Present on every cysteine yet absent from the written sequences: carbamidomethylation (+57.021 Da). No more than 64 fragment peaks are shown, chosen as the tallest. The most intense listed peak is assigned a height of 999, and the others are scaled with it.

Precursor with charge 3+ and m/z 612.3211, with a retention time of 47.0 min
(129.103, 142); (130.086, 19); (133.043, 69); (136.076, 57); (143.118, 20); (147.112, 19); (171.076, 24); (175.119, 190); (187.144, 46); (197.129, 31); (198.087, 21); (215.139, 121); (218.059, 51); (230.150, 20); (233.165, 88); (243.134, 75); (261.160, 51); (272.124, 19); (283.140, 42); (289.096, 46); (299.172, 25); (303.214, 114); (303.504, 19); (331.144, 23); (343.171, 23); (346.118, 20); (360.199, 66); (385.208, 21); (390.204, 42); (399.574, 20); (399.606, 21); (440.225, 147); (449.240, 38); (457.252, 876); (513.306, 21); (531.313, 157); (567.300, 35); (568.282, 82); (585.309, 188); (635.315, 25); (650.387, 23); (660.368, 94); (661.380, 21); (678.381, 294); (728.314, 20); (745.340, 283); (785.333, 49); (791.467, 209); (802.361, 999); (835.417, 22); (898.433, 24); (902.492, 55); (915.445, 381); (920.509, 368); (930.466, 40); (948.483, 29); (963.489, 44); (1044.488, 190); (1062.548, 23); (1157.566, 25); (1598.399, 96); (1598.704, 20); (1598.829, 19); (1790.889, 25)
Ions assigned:
- immonium C(cam), 133.043
- y1, 175.119
- internal TI-CO, 187.144
- internal TI-H2O, 197.129
- internal TI, 215.139
- internal GC, 218.059
- b2, 230.150
- internal IF-CO, 233.165
- internal IE, 243.134
- internal IF, 261.160
- internal QPG, 283.140
- internal CQ, 289.096
- b3-H2O, 299.172
- internal LGC, 331.144
- y3-NH3, 343.171
- internal GCQ, 346.118
- y3, 360.199
- internal FIE, 390.204
- y4-NH3, 440.225
- internal STIF, 449.240
- y4, 457.252
- b5-H2O, 513.306
- b5, 531.313
- y5-NH3, 568.282
- y5, 585.309
- a6, 650.387
- b6-H2O, 660.368
- b6, 678.381
- y6-NH3, 728.314
- y6, 745.340
- y7-NH3, 785.333
- b7, 791.467
- y7, 802.361
- b8-H2O, 902.492
- y8, 915.445
- b8, 920.509
- y9, 1044.488
- y10, 1157.566
Possible peptides:
- KTSTIFIELGCQPGQR	99%
Mods: only the fixed ones; Elemental formula: C79H131N23O25S; Precursor mass error: +0.4 ppm; Share of listed intensity explained: 85%; Bonds covered: 11 of 15; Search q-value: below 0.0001; Order taken from the database: K1-T2, S3-I5, G14-Q15

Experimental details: Sample organism: Schistosoma mansoni. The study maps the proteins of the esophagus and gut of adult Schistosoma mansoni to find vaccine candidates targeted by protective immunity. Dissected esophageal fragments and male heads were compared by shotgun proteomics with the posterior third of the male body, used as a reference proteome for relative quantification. Experimental condition: material: esophageal fragment; time: adult, 45 days after mouse infection. Digestion was done with trypsin.